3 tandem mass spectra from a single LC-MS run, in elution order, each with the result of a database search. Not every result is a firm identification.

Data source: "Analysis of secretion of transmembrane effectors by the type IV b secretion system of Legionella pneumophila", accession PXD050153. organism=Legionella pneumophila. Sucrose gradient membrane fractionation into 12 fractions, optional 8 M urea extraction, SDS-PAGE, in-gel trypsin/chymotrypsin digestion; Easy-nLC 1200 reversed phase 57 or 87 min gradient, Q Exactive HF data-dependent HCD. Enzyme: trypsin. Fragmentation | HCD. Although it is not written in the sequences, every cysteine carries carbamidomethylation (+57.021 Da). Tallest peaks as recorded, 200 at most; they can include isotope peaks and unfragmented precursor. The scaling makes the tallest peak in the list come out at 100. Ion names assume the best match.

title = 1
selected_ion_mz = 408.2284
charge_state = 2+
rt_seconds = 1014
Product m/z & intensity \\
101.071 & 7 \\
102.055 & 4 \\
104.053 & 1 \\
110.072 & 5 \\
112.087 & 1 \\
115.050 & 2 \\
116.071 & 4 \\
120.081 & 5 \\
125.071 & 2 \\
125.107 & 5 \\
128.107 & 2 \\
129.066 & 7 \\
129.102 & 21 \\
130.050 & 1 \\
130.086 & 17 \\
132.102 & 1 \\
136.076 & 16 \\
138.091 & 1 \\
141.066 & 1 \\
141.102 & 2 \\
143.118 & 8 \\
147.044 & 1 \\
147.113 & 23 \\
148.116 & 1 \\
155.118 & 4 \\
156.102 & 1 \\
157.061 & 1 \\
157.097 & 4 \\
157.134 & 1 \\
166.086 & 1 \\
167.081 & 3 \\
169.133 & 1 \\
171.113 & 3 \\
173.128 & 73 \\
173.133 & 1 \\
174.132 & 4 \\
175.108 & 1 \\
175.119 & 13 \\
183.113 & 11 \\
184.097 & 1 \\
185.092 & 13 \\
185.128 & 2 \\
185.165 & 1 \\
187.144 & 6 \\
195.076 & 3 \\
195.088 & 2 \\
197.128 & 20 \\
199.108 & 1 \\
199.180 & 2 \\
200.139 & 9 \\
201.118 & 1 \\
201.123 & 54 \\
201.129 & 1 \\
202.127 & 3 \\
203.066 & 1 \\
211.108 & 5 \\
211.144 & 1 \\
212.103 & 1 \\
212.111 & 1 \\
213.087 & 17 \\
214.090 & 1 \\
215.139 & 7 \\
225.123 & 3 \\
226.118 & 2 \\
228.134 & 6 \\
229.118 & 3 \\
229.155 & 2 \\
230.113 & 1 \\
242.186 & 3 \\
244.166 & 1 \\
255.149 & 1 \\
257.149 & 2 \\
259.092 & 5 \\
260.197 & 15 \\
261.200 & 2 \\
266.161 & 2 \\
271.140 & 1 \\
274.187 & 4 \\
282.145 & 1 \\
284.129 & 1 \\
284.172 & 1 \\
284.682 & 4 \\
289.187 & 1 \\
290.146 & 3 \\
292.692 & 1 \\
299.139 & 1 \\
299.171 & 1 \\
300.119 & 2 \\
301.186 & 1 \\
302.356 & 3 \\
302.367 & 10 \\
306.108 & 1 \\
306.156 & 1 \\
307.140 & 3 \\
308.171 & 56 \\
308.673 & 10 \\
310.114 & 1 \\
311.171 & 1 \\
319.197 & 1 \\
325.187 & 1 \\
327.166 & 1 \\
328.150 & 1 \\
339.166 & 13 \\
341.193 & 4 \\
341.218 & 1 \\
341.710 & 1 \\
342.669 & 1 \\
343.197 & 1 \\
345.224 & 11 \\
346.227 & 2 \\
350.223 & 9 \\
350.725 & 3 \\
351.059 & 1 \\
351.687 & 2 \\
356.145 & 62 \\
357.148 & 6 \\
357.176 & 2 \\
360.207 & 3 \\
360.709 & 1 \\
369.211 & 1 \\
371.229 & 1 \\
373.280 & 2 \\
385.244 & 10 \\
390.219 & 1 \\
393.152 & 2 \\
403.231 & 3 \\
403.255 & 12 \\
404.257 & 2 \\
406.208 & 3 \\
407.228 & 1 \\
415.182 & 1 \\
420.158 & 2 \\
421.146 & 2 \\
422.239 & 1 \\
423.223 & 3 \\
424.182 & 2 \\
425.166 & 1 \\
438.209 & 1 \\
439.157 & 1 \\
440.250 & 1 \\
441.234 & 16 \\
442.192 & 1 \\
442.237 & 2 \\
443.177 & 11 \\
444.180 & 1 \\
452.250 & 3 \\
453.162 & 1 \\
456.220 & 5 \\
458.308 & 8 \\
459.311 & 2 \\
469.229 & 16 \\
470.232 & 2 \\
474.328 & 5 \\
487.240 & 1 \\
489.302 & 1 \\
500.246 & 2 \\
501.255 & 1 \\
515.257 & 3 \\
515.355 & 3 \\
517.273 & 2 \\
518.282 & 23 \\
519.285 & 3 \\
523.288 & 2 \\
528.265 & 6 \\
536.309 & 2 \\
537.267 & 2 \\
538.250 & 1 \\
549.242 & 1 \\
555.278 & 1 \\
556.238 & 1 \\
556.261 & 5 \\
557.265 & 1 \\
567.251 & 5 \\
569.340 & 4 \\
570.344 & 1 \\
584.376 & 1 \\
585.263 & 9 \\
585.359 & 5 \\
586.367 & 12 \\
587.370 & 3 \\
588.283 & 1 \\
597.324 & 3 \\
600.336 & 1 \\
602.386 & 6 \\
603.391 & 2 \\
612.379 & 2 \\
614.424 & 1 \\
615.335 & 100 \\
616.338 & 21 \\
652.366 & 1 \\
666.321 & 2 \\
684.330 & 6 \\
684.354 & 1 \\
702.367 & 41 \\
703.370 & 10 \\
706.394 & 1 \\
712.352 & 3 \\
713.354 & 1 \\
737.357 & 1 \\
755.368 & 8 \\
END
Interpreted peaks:
- y1, 147.113
- y2, 260.197
- y3, 403.255
- y4, 518.282
- y5, 615.335
- y5++, 308.171
- y6, 702.367
- y6++, 351.687
- b2, 201.123
- b5, 556.261
- y1-H2O, 129.102
- y1-NH3, 130.086
- y2-H2O, 242.186
- y3-H2O, 385.244
- y5-H2O, 597.324
- y6-H2O, 684.354
- b2-H2O, 183.113
- b5-H2O, 538.250
- a2, 173.128
- a5, 528.265
- internal-SP-CO, 157.097
- internal-SP-H2O, 167.081
- internal-SP, 185.092
- internal-PD, 213.087
- internal-E[+14.0157]I-CO, 229.155
- internal-E[+14.0157]I, 257.149
- internal-DE[+14.0157], 259.092
- internal-SPD, 300.119
- internal-PDE[+14.0157], 356.145
- internal-SPDE[+14.0157], 443.177
- internal-PDE[+14.0157]I, 469.229
- y1 isotope, 148.116
- a2 isotope, 174.132
- b2 isotope, 202.127
- internal-PD isotope, 214.090
- y2 isotope, 261.200
- y5++ isotope, 308.673
- internal-PDE[+14.0157] isotope, 357.148
- y3 isotope, 404.257
- internal-SPDE[+14.0157] isotope, 444.180
- internal-PDE[+14.0157]I isotope, 470.232
- y4 isotope, 519.285
- b5 isotope, 557.265
- y5 isotope, 616.338
- y6 isotope, 703.370
Sequences that fit:
1) ISPDE[+14.0157]IK [fairly confident]

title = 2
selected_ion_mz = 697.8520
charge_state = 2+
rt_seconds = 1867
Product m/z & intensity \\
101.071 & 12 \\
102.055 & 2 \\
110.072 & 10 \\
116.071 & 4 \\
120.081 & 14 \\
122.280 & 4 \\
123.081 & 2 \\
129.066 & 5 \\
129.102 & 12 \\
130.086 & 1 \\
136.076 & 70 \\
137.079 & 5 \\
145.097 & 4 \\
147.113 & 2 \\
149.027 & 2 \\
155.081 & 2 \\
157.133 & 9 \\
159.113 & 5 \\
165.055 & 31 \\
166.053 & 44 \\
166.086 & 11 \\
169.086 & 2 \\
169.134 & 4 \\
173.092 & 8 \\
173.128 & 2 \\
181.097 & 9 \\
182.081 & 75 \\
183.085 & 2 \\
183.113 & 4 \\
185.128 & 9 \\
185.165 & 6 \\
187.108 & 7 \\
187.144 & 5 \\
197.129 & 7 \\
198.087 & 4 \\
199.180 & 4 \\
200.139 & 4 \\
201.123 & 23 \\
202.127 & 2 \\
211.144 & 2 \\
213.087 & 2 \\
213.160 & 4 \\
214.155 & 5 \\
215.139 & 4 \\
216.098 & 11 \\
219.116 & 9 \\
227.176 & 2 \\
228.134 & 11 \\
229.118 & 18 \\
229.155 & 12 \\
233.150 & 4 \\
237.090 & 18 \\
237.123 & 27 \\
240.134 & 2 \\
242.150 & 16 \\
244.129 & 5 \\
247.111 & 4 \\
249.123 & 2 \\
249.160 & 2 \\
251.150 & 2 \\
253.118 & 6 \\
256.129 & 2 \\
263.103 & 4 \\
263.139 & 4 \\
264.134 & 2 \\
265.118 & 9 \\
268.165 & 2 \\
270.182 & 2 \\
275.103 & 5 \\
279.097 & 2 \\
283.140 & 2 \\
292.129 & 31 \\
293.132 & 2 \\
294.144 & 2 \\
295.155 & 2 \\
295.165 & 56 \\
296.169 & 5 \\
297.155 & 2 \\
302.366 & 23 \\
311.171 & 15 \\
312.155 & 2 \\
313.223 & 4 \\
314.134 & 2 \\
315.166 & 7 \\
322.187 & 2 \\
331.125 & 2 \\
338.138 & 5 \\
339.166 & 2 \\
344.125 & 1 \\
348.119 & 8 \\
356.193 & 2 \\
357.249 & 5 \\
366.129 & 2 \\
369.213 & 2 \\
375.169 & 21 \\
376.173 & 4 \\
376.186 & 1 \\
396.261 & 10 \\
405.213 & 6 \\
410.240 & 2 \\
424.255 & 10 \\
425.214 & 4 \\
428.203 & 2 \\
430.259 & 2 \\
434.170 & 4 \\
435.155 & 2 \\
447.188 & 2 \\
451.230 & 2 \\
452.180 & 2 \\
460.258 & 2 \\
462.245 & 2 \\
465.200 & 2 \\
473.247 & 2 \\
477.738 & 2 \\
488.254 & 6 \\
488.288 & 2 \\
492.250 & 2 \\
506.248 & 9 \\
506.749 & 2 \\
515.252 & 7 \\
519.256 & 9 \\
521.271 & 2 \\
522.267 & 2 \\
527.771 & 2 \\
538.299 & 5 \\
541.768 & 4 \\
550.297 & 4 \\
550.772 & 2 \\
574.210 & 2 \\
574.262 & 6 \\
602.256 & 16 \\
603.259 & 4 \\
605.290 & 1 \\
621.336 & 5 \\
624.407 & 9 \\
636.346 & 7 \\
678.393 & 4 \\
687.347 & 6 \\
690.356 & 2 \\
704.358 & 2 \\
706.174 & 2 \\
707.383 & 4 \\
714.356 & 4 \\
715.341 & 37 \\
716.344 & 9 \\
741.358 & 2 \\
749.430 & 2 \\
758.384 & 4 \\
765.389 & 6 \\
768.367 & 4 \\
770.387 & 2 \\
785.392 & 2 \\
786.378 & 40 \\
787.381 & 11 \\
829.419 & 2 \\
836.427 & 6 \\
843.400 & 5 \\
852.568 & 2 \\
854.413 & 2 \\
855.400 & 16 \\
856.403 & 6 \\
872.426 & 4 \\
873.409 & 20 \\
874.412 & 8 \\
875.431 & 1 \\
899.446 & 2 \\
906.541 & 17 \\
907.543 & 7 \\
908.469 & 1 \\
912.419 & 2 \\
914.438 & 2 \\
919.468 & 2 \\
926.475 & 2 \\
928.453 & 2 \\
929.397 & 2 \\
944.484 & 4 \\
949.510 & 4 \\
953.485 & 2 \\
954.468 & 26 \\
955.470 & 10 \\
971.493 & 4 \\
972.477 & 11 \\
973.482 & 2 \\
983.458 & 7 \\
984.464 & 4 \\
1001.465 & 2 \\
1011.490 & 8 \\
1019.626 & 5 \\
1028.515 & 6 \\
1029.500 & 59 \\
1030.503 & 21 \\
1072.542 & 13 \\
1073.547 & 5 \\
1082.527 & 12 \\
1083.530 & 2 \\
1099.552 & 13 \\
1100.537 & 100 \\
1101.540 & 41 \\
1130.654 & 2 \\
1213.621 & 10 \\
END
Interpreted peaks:
- y1, 166.053
- y2, 237.090
- y3, 338.138
- y4, 452.180
- y8, 875.431
- b2, 292.129
- b3, 405.213
- b4, 519.256
- b7, 829.419
- y1-CH4SO, 102.055
- y2-CH4SO, 173.092
- y4-H2O, 434.170
- y4-NH3, 435.155
- b2-NH3, 275.103
- a2, 264.134
- immonium Q, 101.071
- immonium Y, 136.076
- immonium Y isotope, 137.079
- b2 isotope, 293.132
Sequences that fit:
1) YQLNPVNINTAM[+15.9949] as its M+1 isotope [tentative]

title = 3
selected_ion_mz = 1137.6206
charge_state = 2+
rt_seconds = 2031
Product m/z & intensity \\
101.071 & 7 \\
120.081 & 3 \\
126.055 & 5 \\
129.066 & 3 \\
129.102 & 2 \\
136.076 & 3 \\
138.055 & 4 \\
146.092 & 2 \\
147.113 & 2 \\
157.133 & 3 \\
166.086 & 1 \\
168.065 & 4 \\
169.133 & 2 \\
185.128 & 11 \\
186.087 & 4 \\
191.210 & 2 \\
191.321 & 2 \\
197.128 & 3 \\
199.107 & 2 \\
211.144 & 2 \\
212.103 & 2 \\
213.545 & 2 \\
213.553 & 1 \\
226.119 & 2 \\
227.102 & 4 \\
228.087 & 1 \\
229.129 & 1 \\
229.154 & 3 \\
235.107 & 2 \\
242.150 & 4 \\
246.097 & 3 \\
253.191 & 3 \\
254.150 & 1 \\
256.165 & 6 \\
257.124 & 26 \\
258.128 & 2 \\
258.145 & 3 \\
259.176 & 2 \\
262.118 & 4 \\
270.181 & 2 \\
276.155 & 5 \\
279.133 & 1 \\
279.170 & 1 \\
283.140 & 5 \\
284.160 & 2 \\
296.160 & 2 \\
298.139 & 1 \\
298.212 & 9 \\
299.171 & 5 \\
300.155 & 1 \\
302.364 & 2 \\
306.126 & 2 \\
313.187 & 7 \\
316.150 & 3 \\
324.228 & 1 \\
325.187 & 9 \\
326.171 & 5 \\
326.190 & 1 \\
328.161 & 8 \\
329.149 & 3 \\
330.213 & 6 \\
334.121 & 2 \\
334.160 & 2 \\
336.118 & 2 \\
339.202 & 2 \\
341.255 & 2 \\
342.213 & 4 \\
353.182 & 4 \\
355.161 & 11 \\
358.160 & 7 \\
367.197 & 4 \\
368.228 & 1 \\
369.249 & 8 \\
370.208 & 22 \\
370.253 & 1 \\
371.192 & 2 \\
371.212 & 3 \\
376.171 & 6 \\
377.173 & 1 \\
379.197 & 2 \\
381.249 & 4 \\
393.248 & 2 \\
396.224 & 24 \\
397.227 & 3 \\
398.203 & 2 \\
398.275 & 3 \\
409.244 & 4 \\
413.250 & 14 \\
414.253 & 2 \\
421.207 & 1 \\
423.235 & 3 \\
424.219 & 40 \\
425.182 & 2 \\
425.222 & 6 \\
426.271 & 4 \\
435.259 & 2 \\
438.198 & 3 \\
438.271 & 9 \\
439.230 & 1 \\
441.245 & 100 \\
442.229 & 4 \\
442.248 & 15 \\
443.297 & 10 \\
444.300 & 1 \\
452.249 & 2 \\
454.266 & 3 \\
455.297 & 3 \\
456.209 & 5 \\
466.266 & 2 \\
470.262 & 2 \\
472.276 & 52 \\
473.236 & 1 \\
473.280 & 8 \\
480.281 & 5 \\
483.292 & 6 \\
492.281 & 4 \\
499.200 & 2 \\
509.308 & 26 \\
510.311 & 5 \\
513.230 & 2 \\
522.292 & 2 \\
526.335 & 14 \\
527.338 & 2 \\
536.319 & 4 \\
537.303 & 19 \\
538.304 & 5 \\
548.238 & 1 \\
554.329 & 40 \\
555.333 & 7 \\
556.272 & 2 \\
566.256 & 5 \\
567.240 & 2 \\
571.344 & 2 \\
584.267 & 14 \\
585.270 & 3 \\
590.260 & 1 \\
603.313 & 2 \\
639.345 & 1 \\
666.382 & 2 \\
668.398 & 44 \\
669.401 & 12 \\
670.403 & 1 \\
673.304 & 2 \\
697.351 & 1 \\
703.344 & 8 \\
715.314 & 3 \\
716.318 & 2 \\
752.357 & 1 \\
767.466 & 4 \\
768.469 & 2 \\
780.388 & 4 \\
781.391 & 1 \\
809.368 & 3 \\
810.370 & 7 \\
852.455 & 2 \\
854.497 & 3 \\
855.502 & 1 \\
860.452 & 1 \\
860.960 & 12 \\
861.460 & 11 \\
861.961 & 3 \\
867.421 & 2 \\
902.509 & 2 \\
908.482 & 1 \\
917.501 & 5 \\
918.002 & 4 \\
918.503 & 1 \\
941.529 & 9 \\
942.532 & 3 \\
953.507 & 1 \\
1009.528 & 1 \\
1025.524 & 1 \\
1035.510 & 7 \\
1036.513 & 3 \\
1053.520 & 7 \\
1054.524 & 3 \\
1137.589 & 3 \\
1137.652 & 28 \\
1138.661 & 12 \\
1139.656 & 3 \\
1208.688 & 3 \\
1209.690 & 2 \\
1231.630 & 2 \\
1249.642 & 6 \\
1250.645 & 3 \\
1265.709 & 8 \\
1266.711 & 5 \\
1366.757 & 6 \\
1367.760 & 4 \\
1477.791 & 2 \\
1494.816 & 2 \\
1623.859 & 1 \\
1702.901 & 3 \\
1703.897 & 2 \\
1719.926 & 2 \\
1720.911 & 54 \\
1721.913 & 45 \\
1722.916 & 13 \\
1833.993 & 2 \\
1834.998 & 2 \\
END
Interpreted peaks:
- y1, 147.113
- y2, 276.155
- y4, 472.276
- y5, 571.344
- y6, 668.398
- y7, 767.466
- y8, 854.497
- y9, 941.529
- y12, 1208.688
- y13, 1265.709
- y14, 1366.757
- y16, 1623.859
- y17, 1720.911
- y17++, 860.960
- y18, 1833.993
- y18++, 917.501
- b2, 129.066
- b3, 257.124
- b4, 370.208
- b5, 441.245
- b6, 554.329
- b9, 908.482
- b10, 1009.528
- y1-H2O, 129.102
- y2-H2O, 258.145
- y4-H2O, 454.266
- y15-H2O, 1477.791
- y17-H2O, 1702.901
- b4-NH3, 353.182
- b5-H2O, 423.235
- b5-NH3, 424.219
- b6-H2O, 536.319
- b6-NH3, 537.303
- a2, 101.071
- a3, 229.129
- a4, 342.213
- a5, 413.250
- a6, 526.335
- internal-LA-CO, 157.133
- internal-PV-CO, 169.133
- internal-LA, 185.128
- internal-GQ, 186.087
- internal-PV, 197.128
- internal-IP, 211.144
- internal-PQ, 226.119
- internal-QL, 242.150
- internal-PVS, 284.160
- internal-LAI, 298.212
- internal-GQL, 299.171
- internal-QLA, 313.187
- internal-GAPV, 325.187
- internal-PVE, 326.171
- internal-IPQ, 339.202
- internal-PQQ[+0.9840], 355.161
- internal-PVSS, 371.192
- internal-VPVP, 393.248
- internal-QLAI, 426.271
- internal-PQQ[+0.9840]T, 456.209
- internal-PVSSV, 470.262
- internal-PQQ[+0.9840]TG, 513.230
- internal-PVPVE, 522.292
- internal-PQQ[+0.9840]TGA, 584.267
- b3 isotope, 258.128
- internal-GAPV isotope, 326.190
- b4 isotope, 371.212
- a5 isotope, 414.253
- b5-NH3 isotope, 425.222
- b5 isotope, 442.248
- y4 isotope, 473.280
- a6 isotope, 527.338
- b6-NH3 isotope, 538.304
- b6 isotope, 555.333
- internal-PQQ[+0.9840]TGA isotope, 585.270
- y6 isotope, 669.401
- y6 2nd isotope, 670.403
- y7 isotope, 768.469
- y8 isotope, 855.502
- y17++ isotope, 861.460
- y17++ 2nd isotope, 861.961
- y18++ isotope, 918.002
- y18++ 2nd isotope, 918.503
- y9 isotope, 942.532
- y12 isotope, 1209.690
- y13 isotope, 1266.711
- y14 isotope, 1367.760
- y17-H2O isotope, 1703.897
- y17 isotope, 1721.913
- y17 2nd isotope, 1722.916
- y18 isotope, 1834.998
Sequences that fit:
1) AGQLAIPQQ[+0.9840]TGAPVSSVPVPVEK [tentative]
2) AGQLAIPQ[+0.9840]QTGAPVSSVPVPVEK [tentative]
Same sequence; the site is what is uncertain.